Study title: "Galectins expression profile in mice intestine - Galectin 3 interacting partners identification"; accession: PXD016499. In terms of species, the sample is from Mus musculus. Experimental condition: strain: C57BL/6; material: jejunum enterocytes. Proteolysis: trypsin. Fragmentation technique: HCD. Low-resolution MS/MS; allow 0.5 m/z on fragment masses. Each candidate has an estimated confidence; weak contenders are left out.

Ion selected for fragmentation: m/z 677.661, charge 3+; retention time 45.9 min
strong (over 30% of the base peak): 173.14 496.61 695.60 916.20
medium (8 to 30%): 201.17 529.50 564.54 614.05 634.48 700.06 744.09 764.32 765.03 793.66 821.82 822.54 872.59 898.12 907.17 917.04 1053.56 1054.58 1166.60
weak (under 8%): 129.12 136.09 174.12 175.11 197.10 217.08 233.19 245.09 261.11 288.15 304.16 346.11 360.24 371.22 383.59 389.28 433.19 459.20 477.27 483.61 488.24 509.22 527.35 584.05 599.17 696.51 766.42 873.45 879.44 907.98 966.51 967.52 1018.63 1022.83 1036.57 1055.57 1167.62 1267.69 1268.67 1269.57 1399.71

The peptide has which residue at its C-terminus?
R, arginine.

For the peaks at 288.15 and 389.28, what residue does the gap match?
It works out to 101.13, which fits threonine (T) (residue mass 101.05).

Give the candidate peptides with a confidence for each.
- SLSTDEMTLSSLKENGYR, probability 0.99

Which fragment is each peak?
136.09 is immonium Y | 173.14 is a(2) | 201.17 is b(2) | 288.15 is b(3) | 371.22 is b(4)-H2O | 389.28 is b(4) | 509.22 is y(4) | 527.35 is y(9) 2+ | 584.05 is y(10) 2+ | 634.48 is y(11) 2+ | 700.06 is y(12) 2+ | 764.32 is b(7) | 766.42 is y(6) | 821.82 is y(14) 2+ | 872.59 is y(15) 2+ | 879.44 is y(7) | 907.17 is y(16)-H2O 2+ | 916.20 is y(16) 2+ | 966.51 is y(8) | 967.52 is y(8) M+1 | 1053.56 is y(9) | 1054.58 is y(9) M+1 | 1166.60 is y(10) | 1167.62 is y(10) M+1 | 1267.69 is y(11) | 1268.67 is y(11) M+1